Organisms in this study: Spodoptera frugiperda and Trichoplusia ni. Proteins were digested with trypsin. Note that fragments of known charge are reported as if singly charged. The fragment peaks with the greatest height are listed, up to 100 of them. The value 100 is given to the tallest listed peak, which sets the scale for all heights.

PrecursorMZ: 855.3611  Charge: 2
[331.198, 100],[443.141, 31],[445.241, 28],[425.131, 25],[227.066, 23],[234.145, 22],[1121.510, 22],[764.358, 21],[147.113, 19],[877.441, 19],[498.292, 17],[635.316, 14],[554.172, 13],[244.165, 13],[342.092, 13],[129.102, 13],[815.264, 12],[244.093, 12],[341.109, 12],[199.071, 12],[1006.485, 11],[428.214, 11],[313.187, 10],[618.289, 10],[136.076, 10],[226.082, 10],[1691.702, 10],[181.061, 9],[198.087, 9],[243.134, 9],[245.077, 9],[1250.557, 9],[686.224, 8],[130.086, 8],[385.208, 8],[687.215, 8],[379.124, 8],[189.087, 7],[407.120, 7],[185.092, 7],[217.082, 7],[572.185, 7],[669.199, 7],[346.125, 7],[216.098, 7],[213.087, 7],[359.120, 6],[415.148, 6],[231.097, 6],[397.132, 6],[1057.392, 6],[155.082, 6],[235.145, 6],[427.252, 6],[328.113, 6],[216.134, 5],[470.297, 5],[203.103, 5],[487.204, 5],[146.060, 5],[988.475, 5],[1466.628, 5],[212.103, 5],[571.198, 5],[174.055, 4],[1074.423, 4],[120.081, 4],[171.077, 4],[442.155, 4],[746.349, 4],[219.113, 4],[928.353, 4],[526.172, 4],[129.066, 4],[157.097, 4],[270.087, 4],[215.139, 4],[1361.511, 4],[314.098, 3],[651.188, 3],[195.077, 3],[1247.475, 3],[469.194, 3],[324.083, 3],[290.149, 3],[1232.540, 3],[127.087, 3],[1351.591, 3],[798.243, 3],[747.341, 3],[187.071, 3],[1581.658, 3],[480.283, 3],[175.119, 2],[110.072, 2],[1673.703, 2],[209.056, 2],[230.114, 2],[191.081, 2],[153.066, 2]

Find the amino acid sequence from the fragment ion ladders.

The precursor, m/z 855.3611 with charge state 2+, has neutral mass 1708.708 Da.

Series: y; read from: C-terminus; start: water plus a proton (19.018):
y1 147.113: +128.095 = K
y2 234.145: +87.032 = S
y3 331.198: +97.053 = P
y4 445.241: +114.043 = N
y5 635.316: +190.075 = W(+3.99)
y6 764.358: +129.042 = E
y7 877.441: +113.083 = L/I
y8 1006.485: +129.044 = E
y9 1121.510: +115.025 = D
y10 1250.557: +129.047 = E
y11 1351.591: +101.034 = T
y12 1466.628: +115.037 = D
y13 1581.658: +115.030 = D
Intact peptide (MH+) less the final y ion: 128.06 = Q

The b series goes from the N-terminus, and its starting value is a proton (1.007):
b2 244.093: +243.086 = a gap (could be D + Q, or E + N, or G + W, in either order)
b3 359.120: +115.027 = D

The peptide QDDTEDELEW[Trp->Kynurenin]NPSK is the match, with a theoretical mass of 1708.706 Da. The ladders do not distinguish L from I.

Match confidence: 90%
Interpreted peaks: [(331.198, "y(3)"), (443.141, "b(4)-NH3"), (445.241, "y(4)"), (227.066, "b(2)-NH3"), (234.145, "y(2)"), (1121.510, "y(9)"), (764.358, "y(6)"), (147.113, "y(1)"), (877.441, "y(7)"), (635.316, "y(5)"), (342.092, "b(3)-NH3"), (129.102, "y(1)-H2O"), (815.264, "b(7)-H2O"), (244.093, "b(2)"), (341.109, "b(3)-H2O"), (199.071, "internal DT-H2O"), (1006.485, "y(8)"), (428.214, "y(4)-NH3"), (313.187, "y(3)-H2O"), (618.289, "y(5)-NH3"), (226.082, "b(2)-H2O"), (243.134, "internal EL"), (245.077, "internal ED"), (1250.557, "y(10)"), (686.224, "b(6)-H2O"), (130.086, "y(1)-NH3"), (687.215, "b(6)-NH3"), (189.087, "internal DT-CO"), (185.092, "internal PS"), (217.082, "internal DT"), (572.185, "b(5)-NH3"), (346.125, "internal DTE"), (216.098, "a(2)"), (213.087, "internal TE-H2O"), (359.120, "b(3)"), (231.097, "internal TE"), (1057.392, "b(9)-H2O"), (328.113, "internal DTE-H2O"), (216.134, "y(2)-H2O"), (203.103, "internal TE-CO"), (487.204, "internal EDEL"), (988.475, "y(8)-H2O"), (1466.628, "y(12)"), (212.103, "internal NP"), (571.198, "b(5)-H2O"), (442.155, "b(4)-H2O"), (746.349, "y(6)-H2O"), (928.353, "b(8)-H2O"), (157.097, "internal PS-CO"), (215.139, "internal EL-CO"), (1361.511, "b(11)-H2O"), (1247.475, "b(10)-H2O"), (1232.540, "y(10)-H2O"), (1351.591, "y(11)"), (1581.658, "y(13)")]